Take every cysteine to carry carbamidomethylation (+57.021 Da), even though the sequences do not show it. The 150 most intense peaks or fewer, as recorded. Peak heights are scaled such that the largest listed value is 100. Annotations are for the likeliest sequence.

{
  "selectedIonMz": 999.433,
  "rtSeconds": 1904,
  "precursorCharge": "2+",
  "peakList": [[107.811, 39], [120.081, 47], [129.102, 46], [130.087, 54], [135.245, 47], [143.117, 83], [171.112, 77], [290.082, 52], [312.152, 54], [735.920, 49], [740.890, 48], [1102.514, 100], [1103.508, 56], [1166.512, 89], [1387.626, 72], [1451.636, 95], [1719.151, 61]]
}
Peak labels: 1166.512 -> y9; 1451.636 -> y12; 171.112 -> b2; 129.102 -> y1-H2O; 130.087 -> y1-NH3; 1102.514 -> y9-CH4SO; 143.117 -> a2; 290.082 -> int EC; 120.081 -> immonium F; 1103.508 -> y9-CH4SO iso1
Best match: GLECSPSTPTM(ox)NSYFYK - toss-up, 60%
Neutral mass: 1996.851 Da

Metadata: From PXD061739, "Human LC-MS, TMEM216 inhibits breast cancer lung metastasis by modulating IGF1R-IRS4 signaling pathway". The analysed material came from Homo sapiens. The study examines how TMEM216 restrains breast cancer lung metastasis through IGF1R-IRS4 signaling. To find TMEM216-associated proteins, Flag-tagged TMEM216 was expressed in 293FT cells, affinity-purified, and the eluate was resolved by SDS-PAGE and analyzed by mass spectrometry. Only a single run is deposited. Sample details: strain: 293FT; material: cells; genotype: Flag-TMEM216 expression; treatment: Flag pull-down, bait TMEM216; extract: anti-Flag affinity eluate, SDS-PAGE gel band. The peptides come from proteins digested with trypsin. Data were collected with HCD fragmentation on Q Exactive.